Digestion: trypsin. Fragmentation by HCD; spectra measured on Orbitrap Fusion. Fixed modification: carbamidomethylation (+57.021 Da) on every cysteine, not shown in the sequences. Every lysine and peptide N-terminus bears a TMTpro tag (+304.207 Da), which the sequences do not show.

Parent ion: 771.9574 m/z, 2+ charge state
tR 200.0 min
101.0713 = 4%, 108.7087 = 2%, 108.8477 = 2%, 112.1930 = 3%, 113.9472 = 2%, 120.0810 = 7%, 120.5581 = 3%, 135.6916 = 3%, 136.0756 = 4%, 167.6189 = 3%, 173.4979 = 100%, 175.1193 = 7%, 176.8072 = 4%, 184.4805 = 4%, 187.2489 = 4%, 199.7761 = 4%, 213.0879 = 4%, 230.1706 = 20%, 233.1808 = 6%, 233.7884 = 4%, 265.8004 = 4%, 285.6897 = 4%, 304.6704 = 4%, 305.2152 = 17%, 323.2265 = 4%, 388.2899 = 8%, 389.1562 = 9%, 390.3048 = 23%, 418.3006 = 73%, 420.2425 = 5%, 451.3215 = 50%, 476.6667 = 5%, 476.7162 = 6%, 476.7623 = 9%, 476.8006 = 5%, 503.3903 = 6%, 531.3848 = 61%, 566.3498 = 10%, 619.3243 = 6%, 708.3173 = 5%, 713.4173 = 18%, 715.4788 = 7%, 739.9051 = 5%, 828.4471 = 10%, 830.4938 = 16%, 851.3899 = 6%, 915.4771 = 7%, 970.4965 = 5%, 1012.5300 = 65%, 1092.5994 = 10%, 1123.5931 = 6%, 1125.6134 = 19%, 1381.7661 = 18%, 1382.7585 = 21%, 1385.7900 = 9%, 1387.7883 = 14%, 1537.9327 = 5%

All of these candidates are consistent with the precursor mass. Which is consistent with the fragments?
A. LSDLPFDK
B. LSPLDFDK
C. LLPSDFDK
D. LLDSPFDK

C, LLPSDFDK. Counting the matched b and y ions gives 7 for A, 9 for B, 11 for C and 9 for D.

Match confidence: very strong, 99%
Explained peaks: 451.32 (y1 +K); 566.35 (y2 +D); 713.42 (y3 +F); 828.45 (y4 +D); 915.48 (y5 +S); 1012.53 (y6 +P); 1125.61 (y7 +L); 418.30 (b1 +L); 531.38 (b2 +L); 830.49 (b5 +PSD); 1092.60 (b7 +FD); 390.30 (a1); 503.39 (a2); 120.08 (Imm-F); 305.22 (whole tag)